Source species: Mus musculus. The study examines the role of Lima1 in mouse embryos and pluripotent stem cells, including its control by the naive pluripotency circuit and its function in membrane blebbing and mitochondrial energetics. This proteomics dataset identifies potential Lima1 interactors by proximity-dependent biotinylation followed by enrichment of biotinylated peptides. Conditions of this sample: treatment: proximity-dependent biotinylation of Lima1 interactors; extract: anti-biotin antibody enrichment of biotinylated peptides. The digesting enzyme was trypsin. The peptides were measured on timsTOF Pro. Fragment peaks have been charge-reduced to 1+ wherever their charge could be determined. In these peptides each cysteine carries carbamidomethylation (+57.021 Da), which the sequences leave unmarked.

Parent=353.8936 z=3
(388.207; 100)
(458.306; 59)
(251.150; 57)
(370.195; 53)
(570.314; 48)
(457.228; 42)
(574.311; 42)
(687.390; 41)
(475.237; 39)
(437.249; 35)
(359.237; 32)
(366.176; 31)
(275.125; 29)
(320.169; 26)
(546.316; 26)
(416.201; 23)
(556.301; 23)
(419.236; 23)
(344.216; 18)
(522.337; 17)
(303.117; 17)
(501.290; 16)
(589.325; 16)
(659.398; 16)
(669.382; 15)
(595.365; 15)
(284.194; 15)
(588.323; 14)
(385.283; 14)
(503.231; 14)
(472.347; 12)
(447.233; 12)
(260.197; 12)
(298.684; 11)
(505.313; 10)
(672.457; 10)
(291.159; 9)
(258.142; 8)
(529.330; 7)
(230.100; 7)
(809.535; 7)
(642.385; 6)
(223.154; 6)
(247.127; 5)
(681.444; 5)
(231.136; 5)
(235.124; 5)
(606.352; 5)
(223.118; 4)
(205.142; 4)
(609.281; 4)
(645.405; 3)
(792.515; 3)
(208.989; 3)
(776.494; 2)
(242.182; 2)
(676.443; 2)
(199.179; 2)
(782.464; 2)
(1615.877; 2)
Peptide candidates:
1. LHHLSVLLK - very high
Chemical formula: C50H86N14O11; Error: -1.0 ppm; Matched intensity: 44%; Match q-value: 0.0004; Source protein: Phosphatidylinositol-3,5-bisphosphate 3-phosphatase MTMR3 (Mtmr3, Q8K296); Protein's organism: Mus musculus; Cleavage: one end was not made by the enzyme
Annotation: 223.15 a2 | 251.15 b2 | 260.20 y2 | 370.20 b3-H2O | 388.21 b3 | 437.25 int. HLSV | 472.35 y4 | 475.24 int. HHLS | 501.29 b4 | 570.31 b5-H2O | 588.32 b5 | 659.40 a6 | 669.38 b6-H2O | 672.46 y6 | 687.39 b6 | 782.46 b7-H2O